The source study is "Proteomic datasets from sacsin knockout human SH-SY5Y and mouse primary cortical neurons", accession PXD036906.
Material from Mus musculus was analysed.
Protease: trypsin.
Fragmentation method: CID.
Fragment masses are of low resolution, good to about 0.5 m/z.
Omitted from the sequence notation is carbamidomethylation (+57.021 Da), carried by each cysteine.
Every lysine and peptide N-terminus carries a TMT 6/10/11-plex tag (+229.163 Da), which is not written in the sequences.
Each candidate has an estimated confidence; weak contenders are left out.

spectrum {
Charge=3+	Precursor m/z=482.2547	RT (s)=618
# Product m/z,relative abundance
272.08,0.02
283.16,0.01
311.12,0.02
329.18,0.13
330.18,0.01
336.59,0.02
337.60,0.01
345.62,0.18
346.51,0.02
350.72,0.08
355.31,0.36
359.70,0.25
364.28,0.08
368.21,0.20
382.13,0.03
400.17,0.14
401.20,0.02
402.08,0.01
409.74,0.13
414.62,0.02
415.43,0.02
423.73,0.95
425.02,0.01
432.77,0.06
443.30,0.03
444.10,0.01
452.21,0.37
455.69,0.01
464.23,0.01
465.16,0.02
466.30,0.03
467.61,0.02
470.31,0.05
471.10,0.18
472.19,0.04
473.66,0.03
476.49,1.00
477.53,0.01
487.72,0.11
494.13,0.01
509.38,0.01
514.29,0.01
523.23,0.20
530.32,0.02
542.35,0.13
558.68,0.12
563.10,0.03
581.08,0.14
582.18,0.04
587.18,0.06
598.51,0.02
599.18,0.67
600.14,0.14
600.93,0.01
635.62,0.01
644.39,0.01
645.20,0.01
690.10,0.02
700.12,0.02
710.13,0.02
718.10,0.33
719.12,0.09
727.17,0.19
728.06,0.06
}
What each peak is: {"y3": 329.18, "y4": 400.17, "y5": 471.10, "y6": 542.35, "y7": 599.18, "y8": 727.17, "y8^2": 364.28, "y9^2": 432.77, "b3": 581.08, "b4": 718.10, "b4^2": 359.70, "b5^2": 423.73, "b6^2": 452.21, "b7^2": 487.72, "b8^2": 523.23, "b9^2": 558.68, "b10^2": 587.18, "y3-H2O": 311.12, "y4-H2O": 382.13, "b3-H2O": 563.10, "y4 M+1": 401.20, "y5 M+1": 472.19, "y7 M+1": 600.14, "b4 M+1": 719.12, "y8 M+1": 728.06}
Shortlist: {"YTSHQGAAAGPR": "99%"}
Mods: only the fixed ones; Molecular formula: C59[13C]4H98N19[15N]O19; Mass error: +0.1 ppm; Intensity explained: 64%; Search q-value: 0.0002; Taxon: Mus musculus; Order taken from the database: Y1-S3, P11-R12